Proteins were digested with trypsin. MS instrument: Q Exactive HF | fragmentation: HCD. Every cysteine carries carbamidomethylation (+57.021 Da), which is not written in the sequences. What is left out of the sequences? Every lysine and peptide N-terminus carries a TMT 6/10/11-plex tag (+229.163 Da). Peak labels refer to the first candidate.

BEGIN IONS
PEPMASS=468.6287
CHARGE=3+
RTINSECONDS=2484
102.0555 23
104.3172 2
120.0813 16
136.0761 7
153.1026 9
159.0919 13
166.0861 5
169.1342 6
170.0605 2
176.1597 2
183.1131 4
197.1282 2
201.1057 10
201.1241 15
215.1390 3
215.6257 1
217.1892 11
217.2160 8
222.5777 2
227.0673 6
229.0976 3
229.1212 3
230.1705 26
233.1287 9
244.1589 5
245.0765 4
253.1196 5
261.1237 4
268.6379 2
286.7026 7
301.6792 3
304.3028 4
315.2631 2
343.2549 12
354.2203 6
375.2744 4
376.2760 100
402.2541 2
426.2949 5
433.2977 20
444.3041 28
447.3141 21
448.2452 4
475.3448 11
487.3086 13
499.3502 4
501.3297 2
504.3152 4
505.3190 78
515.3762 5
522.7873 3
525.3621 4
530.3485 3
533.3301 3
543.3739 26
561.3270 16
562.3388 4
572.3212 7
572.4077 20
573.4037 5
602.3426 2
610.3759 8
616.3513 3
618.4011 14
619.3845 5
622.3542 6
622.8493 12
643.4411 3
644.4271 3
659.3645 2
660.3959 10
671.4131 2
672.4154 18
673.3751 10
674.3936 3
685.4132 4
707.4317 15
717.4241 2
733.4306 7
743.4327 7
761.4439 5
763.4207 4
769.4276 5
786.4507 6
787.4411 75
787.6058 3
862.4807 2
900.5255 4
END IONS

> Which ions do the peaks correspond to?
y1 (376.2760); y2 (475.3448); y3++ (286.7026); y4 (643.4411); b2 (448.2452); b3 (561.3270); b4 (660.3959); b5 (761.4439); b5-H2O (743.4327); a3 (533.3301); intact tag (230.1705)

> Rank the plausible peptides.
{"MSLVTAPVK": "confident"}
Probable co-eluting peptide: LTVEDLEK/3 at m/z 468.95, with b2 (444.3041); y2 (505.3190); b3 (543.3739); y3 (618.4011); b4 (672.4154); y4 (733.4306); b5 (787.4411); b6 (900.5255)